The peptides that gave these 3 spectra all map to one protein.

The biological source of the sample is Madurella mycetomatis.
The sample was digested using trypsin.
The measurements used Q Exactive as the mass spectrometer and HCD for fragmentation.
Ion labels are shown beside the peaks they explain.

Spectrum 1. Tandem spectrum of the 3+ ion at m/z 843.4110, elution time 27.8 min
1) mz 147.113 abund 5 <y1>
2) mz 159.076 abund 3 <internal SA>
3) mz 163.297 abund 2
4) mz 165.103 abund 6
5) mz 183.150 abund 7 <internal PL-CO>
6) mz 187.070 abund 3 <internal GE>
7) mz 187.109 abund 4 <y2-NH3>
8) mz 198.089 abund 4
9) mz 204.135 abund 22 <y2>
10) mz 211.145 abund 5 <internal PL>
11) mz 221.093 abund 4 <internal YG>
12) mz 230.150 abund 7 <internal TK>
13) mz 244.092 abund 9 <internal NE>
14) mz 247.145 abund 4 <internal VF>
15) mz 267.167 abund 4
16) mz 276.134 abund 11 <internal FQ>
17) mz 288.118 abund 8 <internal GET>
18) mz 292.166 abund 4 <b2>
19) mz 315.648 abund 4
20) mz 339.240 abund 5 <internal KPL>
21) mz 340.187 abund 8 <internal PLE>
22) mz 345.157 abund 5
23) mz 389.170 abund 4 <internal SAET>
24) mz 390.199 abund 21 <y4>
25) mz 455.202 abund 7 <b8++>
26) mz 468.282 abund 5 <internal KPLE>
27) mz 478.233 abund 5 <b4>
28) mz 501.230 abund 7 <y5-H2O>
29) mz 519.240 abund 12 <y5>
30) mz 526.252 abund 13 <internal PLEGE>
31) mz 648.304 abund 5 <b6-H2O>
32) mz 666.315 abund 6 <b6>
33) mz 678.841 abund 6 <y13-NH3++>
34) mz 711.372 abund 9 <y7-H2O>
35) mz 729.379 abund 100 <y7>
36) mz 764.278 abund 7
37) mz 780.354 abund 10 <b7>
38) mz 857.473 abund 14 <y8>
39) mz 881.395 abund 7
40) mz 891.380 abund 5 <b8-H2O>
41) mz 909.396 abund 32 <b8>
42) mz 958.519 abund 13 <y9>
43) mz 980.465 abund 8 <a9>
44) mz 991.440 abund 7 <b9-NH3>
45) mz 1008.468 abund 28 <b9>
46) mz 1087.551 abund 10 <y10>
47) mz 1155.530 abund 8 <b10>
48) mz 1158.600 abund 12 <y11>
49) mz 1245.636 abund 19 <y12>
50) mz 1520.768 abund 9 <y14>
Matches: {"KYGETSNEVFQSAETKPLEGEGK": "confident, 99%"}

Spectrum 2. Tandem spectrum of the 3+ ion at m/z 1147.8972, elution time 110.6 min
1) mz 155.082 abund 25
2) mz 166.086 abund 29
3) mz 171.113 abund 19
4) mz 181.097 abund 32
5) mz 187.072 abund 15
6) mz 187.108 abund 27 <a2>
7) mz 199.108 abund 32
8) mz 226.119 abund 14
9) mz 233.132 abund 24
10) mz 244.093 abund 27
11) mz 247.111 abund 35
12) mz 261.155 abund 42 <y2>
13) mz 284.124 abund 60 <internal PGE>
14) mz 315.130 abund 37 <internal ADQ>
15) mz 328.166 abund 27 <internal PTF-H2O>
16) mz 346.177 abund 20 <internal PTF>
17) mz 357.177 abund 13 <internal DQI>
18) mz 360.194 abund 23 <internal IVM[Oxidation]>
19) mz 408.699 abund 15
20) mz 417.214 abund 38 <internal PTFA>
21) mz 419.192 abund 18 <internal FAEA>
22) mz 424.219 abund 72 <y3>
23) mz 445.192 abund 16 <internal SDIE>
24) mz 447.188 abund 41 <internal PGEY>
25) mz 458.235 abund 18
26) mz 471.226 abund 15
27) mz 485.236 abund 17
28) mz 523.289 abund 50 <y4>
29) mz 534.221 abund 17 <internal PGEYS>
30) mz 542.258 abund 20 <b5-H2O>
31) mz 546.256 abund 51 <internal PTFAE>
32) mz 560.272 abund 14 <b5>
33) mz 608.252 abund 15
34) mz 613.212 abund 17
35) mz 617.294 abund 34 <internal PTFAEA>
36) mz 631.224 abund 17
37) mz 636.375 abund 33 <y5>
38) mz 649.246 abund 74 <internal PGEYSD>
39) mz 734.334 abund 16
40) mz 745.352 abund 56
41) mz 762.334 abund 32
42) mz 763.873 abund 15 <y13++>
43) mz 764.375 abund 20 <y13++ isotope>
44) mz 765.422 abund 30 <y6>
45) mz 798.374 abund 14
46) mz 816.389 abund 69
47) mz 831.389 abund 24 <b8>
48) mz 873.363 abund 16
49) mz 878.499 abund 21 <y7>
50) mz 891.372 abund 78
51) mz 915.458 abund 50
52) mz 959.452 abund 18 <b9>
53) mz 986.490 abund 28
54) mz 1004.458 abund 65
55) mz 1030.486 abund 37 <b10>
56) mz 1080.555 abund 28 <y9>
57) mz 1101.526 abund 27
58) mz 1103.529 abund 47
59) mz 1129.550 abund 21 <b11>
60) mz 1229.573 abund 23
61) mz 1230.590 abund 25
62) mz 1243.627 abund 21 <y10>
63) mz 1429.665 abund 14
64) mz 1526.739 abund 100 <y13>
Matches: {"DVPTFAEAQAVADQIVM[Oxidation]LPGEYSDIEIVYNK": "confident, 99%"}

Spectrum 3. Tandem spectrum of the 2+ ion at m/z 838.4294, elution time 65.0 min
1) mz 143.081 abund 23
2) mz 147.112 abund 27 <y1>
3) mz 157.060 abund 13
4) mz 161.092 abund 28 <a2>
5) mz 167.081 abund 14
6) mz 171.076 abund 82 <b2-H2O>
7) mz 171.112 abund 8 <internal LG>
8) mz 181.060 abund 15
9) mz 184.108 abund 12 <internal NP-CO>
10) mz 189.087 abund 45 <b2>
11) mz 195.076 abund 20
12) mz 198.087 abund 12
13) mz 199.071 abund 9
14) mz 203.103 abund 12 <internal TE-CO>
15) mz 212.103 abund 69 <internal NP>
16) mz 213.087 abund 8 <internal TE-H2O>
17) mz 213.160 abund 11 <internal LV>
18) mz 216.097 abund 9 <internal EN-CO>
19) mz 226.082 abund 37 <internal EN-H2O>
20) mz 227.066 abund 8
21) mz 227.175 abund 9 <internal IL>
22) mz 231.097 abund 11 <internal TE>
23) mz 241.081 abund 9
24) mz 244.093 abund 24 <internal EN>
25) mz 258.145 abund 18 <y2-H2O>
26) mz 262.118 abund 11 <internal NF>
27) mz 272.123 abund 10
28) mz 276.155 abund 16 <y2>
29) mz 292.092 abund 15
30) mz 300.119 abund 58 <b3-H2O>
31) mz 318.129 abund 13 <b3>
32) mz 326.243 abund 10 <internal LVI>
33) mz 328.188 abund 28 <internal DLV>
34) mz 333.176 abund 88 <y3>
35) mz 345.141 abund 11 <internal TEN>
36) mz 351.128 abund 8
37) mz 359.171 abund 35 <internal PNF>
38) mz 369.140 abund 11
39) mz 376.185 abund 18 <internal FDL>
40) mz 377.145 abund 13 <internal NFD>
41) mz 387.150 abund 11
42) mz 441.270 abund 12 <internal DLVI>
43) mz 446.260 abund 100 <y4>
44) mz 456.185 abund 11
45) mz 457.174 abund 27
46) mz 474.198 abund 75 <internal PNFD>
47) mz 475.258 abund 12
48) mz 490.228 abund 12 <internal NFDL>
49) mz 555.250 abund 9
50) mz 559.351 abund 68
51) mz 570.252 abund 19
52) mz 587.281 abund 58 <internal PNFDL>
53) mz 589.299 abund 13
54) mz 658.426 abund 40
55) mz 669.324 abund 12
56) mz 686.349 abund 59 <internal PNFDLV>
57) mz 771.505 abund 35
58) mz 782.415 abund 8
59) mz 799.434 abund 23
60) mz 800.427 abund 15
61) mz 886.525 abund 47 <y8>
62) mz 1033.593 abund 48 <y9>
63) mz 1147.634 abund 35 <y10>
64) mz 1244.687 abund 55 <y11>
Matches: {"STENPNFDLVILGEK": "confident, 99%"}

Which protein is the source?
ATP synthase subunit gamma (MMYC01_200549, A0A175WGP4).

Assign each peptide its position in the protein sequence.
KYGETSNEVFQSAETKPLEGEGK (71-93), STENPNFDLVILGEK (122-136), DVPTFAEAQAVADQIVMLPGEYSDIEIVYNK (159-189).

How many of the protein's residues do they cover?
Coverage: 69 of 299 residues, 23%.